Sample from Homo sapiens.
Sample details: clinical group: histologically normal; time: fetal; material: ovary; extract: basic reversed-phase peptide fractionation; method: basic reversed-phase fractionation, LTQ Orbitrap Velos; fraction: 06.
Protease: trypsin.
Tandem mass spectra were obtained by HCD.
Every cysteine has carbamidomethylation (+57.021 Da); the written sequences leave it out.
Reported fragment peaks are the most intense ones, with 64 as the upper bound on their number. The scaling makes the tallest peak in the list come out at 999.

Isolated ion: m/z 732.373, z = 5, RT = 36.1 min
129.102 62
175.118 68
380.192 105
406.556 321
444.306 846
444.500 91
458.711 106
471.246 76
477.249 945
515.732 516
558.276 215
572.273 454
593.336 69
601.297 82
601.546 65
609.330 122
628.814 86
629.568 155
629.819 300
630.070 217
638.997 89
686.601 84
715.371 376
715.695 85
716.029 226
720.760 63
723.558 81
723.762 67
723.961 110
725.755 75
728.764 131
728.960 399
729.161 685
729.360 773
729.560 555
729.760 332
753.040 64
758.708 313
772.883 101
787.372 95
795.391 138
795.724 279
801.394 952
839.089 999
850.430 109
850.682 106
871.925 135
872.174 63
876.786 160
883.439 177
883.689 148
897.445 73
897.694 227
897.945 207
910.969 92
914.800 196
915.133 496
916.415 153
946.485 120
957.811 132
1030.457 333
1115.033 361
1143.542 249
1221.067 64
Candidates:
1. AGMERELENIIQETEKELDPDGLKKESERDR (confidence 0.90)
Modified residues: none | Taxon: Homo sapiens | Observed mass: 3656.829 Da | Residues the ladder does not order: A1-L7, T14-E15, K16-L18, P20-D21, G22-D30
Fragment annotation: 175.118 (y1), 406.556 (y10^3), 458.711 (b8^2), 477.249 (y12^3), 515.732 (b9^2), 572.273 (b10^2), 609.330 (y10^2), 628.814 (b11^2), 638.997 (y16^3), 715.371 (y12^2), 715.695 (y18^3), 728.764 (precursor-H2O^5), 728.960 (precursor-NH3^5), 729.161 (precursor-NH3^5 M+1), 729.360 (precursor-NH3^5 M+2), 729.560 (precursor-NH3^5 M+3), 758.708 (y19^3), 772.883 (y13^2), 787.372 (b7), 801.394 (y20^3), 839.089 (y21^3), 876.786 (y22^3), 914.800 (y23^3), 915.133 (y23^3 M+1), 916.415 (b8), 957.811 (y24^3), 1030.457 (b9), 1115.033 (b19^2), 1143.542 (b10), 1221.067 (b21^2)